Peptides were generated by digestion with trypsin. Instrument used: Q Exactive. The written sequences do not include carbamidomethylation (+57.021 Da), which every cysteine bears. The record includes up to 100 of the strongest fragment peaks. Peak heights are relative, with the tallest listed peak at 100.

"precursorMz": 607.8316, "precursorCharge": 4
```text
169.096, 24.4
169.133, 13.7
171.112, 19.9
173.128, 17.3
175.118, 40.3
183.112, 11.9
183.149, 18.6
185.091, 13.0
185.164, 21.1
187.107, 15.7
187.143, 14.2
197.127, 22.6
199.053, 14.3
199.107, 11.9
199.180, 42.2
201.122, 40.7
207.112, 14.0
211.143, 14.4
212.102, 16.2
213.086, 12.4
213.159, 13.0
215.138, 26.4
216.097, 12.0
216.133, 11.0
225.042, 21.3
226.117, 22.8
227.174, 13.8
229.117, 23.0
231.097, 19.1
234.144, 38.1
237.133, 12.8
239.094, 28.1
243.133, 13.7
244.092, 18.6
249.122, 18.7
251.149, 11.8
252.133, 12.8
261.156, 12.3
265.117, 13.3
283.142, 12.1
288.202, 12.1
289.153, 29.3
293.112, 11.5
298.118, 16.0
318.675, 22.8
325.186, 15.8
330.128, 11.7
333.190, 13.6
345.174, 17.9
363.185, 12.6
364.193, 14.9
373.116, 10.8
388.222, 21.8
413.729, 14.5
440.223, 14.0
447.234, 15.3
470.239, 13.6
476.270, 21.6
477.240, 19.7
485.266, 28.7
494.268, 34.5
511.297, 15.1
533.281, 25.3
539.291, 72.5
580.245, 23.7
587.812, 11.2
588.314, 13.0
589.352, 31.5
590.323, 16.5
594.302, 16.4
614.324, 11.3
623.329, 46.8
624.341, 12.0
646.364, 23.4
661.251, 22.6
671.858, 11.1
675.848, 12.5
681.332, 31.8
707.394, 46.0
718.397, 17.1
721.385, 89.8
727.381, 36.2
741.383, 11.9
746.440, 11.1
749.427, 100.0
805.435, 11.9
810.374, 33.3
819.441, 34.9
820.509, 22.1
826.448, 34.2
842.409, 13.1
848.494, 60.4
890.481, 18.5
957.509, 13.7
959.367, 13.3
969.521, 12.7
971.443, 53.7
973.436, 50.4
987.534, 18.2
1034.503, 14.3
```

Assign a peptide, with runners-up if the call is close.
KNEITFDGLRAPVPATELLESK
P(correct): 0.99
Other possibilities: none found

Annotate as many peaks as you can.
y2-H2O at 216.133, b2-NH3 at 226.117, y2 at 234.144, y3-H2O at 345.174, y3 at 363.185, y4 at 476.270, b4 at 485.266, y9++ at 494.268, b10++ at 587.812, b10++ isotope at 588.314, y5 at 589.352, b11-H2O++ at 614.324, b11++ at 623.329, b12++ at 671.858, y6 at 718.397, b13++ at 721.385, b15++ at 805.435, y7 at 819.441, y8 at 890.481, y9-H2O at 969.521, y9 at 987.534

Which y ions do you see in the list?
y2, y3, y4, y5, y6, y7, y8 and y9.